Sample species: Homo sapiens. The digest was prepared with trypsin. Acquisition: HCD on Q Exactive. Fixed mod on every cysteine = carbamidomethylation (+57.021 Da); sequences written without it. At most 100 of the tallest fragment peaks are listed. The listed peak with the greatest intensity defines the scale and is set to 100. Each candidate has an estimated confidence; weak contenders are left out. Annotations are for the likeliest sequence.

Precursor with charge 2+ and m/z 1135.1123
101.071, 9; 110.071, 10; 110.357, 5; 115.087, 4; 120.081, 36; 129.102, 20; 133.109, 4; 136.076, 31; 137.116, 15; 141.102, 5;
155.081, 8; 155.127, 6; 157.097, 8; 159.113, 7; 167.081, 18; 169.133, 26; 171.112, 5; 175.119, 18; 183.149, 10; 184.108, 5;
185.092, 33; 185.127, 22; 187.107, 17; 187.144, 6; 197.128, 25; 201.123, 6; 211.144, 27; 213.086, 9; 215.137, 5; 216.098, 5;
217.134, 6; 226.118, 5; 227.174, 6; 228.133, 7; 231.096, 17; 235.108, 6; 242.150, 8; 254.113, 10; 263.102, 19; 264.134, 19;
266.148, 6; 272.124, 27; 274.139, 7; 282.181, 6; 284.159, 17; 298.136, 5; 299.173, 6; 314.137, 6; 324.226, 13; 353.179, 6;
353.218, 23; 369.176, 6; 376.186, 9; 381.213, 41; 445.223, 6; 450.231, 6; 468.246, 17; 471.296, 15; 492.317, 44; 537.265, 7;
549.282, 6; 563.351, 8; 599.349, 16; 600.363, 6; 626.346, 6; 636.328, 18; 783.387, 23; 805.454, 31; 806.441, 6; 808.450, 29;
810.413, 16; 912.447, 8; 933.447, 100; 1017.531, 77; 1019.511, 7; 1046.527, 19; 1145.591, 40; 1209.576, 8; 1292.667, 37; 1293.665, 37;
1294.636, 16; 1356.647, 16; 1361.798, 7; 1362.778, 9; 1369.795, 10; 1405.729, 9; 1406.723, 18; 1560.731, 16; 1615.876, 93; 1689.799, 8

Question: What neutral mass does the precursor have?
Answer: 2268.210 Da [(m/z − 1.00728) × 2].

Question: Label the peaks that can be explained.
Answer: {"y1": 185.127, "y4": 492.317, "y5": 563.351, "y7": 805.454, "y9": 1017.531, "y10": 1145.591, "y11": 1292.667, "y12": 1405.729, "y14": 1615.876, "y14^2": 808.450, "b2": 187.107, "b3": 274.139, "b4-18": 353.179, "b6-18": 537.265, "b7-18": 636.328, "a2": 159.113, "int(SPS-18)": 254.113, "int(APP)": 266.148, "int(SPS)": 272.124, "int(VSP)": 284.159, "int(PLL)": 324.226, "int(SPSP)": 369.176, "int(PSPV)": 381.213, "int(PLLF)": 471.296, "int(PLLFQ)": 599.349, "imm Q": 101.071, "imm F": 120.081, "y11 M+1": 1293.665}

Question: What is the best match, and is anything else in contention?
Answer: SVSPSPVPLLFQPDQNAPPIR(+10.01)
Estimated confidence: 0.99

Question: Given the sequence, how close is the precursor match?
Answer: A theoretical m/z of 1135.1144 puts the error at -1.8 ppm.